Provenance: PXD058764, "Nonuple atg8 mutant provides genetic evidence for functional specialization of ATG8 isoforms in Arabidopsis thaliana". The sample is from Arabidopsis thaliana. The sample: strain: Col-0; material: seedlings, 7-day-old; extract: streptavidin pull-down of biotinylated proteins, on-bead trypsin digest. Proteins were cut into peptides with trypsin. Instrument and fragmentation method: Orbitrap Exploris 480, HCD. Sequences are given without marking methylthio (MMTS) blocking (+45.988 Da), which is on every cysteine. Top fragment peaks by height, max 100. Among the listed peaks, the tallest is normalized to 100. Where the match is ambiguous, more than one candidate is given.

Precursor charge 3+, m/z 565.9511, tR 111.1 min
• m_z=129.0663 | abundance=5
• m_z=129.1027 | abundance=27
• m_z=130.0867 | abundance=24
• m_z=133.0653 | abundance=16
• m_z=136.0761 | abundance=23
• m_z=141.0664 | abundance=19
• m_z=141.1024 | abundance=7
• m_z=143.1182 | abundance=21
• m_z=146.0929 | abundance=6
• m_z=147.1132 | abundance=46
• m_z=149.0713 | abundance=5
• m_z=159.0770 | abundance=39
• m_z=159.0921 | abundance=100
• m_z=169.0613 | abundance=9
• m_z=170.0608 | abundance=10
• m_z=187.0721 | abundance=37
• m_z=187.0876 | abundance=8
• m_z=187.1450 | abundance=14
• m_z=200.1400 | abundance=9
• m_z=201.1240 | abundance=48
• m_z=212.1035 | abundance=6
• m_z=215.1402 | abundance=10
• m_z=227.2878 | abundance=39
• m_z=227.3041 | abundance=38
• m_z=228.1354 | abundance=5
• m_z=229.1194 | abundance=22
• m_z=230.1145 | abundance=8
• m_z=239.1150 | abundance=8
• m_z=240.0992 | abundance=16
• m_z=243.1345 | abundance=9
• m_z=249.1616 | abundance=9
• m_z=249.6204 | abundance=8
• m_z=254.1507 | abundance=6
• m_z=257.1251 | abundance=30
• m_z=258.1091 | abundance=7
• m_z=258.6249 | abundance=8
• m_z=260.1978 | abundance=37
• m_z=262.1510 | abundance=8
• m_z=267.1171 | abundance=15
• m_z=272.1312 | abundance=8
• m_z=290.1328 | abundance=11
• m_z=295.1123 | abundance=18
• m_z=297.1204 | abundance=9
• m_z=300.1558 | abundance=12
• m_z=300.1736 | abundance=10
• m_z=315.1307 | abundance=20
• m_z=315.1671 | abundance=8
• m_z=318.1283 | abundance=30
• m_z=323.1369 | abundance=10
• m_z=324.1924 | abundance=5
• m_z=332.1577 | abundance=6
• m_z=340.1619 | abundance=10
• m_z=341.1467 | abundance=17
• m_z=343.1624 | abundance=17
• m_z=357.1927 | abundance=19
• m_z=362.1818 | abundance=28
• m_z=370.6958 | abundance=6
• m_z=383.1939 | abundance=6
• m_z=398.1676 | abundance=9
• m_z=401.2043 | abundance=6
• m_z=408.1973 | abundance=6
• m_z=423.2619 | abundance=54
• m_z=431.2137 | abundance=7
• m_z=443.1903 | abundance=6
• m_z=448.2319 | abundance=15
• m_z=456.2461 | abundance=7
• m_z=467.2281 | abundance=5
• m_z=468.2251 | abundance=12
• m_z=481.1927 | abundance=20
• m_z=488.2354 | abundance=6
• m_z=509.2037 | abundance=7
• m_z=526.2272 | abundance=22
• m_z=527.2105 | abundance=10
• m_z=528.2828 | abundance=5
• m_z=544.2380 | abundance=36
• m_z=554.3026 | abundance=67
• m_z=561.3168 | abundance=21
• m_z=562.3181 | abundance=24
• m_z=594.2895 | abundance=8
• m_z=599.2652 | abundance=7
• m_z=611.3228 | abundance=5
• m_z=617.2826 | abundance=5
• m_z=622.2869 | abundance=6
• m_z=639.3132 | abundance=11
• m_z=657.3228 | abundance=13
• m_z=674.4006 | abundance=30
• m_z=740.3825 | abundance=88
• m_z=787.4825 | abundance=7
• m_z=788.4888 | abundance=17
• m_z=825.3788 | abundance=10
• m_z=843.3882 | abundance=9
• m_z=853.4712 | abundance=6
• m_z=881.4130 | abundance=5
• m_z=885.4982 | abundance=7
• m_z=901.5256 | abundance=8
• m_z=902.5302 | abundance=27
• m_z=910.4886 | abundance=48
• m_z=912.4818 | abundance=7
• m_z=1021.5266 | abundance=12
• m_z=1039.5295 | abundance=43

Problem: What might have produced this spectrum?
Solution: GEQQTIEGLWMYLK (99%)

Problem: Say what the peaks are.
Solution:
m/z 129.1027: y1-H2O
m/z 130.0867: y1-NH3
m/z 136.0761: imm. Y
m/z 147.1132: y1
m/z 159.0770: a2
m/z 159.0921: imm. W
m/z 169.0613: b2-H2O
m/z 187.0721: b2
m/z 187.1450: TI-CO internal
m/z 212.1035: QT-H2O internal
m/z 215.1402: TI internal
m/z 230.1145: QT internal
m/z 240.0992: EQ-H2O internal
m/z 243.1345: IE internal
m/z 257.1251: QQ internal
m/z 258.1091: EQ internal
m/z 260.1978: y2
m/z 267.1171: MY-CO internal
m/z 290.1328: WM-CO internal
m/z 295.1123: MY internal
m/z 297.1204: b3-H2O
m/z 300.1558: IEG internal
m/z 300.1736: LW internal
m/z 315.1307: b3
m/z 318.1283: WM internal
m/z 357.1927: GLW internal
m/z 362.1818: y5-NH3++
m/z 370.6958: y5++
m/z 401.2043: TIEG internal
m/z 408.1973: MYL internal
m/z 423.2619: y3
m/z 431.2137: LWM internal
m/z 443.1903: b4
m/z 481.1927: WMY internal
m/z 488.2354: GLWM internal
m/z 526.2272: b5-H2O
m/z 527.2105: b5-NH3
m/z 544.2380: b5
m/z 554.3026: y4
m/z 639.3132: b6-H2O
m/z 657.3228: b6
m/z 740.3825: y5
m/z 825.3788: b8-H2O
m/z 843.3882: b8
m/z 853.4712: y6
m/z 910.4886: y7
m/z 1021.5266: y8-H2O
m/z 1039.5295: y8

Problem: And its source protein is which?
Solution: Probable phosphoinositide phosphatase SAC9 (SAC9, Q7XZU0), residues 395 to 408; the same sequence is also encoded elsewhere (other genes: 4).

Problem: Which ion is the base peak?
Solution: That's imm. W at m/z 159.0921, in other words the immonium ion of tryptophan.